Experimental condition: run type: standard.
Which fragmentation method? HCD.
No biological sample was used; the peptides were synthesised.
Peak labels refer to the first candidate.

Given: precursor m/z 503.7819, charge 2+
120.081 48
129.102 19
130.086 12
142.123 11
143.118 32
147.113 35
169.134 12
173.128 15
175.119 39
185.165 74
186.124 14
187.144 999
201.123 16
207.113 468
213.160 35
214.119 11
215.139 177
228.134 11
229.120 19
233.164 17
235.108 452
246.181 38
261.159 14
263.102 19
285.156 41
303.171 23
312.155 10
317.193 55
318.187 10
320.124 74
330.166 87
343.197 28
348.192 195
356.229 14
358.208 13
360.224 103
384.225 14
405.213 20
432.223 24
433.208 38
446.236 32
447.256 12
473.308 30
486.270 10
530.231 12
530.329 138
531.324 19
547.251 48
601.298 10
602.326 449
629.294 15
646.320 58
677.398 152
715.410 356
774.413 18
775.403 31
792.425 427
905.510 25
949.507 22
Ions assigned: 120.08 -> F immonium, 129.10 -> y1-H2O, 130.09 -> y1-NH3, 147.11 -> y1, 186.12 -> internal-NV-CO, 187.14 -> a2, 201.12 -> internal-LD-CO, 214.12 -> internal-NV, 215.14 -> b2, 228.13 -> internal-LN, 229.12 -> internal-LD, 235.11 -> internal-DF-CO, 246.18 -> y2, 263.10 -> internal-DF, 285.16 -> internal-GLN, 312.16 -> b3-H2O, 320.12 -> internal-DFG, 330.17 -> b3, 343.20 -> y3-NH3, 360.22 -> y3, 384.23 -> internal-GLNV, 432.22 -> internal-FGLN, 433.21 -> internal-LDFG, 473.31 -> y4, 530.33 -> y5, 677.40 -> y6, 774.41 -> y7-H2O, 775.40 -> y7-NH3, 792.43 -> y7, 905.51 -> y8
Top hit: TLDFGLNVK - 99%
Mods: none; Mass error: -0.2 ppm; Matched intensity: 60%; Bonds covered: 8 of 8